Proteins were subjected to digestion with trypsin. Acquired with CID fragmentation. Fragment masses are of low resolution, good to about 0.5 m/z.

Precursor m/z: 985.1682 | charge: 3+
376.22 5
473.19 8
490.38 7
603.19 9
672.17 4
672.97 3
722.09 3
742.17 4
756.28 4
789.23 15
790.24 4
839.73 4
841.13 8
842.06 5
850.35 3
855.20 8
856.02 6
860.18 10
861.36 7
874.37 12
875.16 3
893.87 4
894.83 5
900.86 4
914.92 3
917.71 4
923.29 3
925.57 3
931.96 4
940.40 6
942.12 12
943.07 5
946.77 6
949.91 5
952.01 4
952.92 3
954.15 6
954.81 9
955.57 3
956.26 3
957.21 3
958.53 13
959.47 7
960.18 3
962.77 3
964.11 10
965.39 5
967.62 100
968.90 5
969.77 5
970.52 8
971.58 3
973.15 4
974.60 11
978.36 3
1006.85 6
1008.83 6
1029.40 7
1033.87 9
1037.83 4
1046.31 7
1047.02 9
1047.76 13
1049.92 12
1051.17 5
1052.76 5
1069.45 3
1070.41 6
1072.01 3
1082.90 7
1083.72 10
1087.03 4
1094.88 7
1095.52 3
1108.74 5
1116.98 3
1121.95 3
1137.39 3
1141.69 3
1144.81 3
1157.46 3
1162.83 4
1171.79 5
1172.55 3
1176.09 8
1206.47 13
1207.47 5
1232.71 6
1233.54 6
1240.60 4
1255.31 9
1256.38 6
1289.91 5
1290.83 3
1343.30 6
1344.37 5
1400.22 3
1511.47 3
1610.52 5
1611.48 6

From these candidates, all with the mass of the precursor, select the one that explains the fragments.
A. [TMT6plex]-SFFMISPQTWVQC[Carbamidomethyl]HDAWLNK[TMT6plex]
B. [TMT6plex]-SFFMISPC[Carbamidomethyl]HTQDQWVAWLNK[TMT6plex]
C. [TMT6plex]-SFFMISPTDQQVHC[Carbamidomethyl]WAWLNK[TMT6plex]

Answer: C
In terms of matched b and y ions, the counts are 18 for A, 18 for B and 27 for C.

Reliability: secure
Peak annotations: 603.19 -> y3, 742.17 -> b4, 789.23 -> y4, 790.24 -> y4 isotope, 855.20 -> b5, 860.18 -> y5, 874.37 -> b13++, 942.12 -> b6, 943.07 -> b6 isotope, 954.81 -> b14++, 1046.31 -> y6, 1047.76 -> b15++, 1049.92 -> y15++, 1082.90 -> b16++, 1176.09 -> b17++, 1206.47 -> y7, 1207.47 -> y7 isotope, 1255.31 -> b9, 1256.38 -> b9 isotope, 1511.47 -> b11, 1610.52 -> b12, 1611.48 -> b12 isotope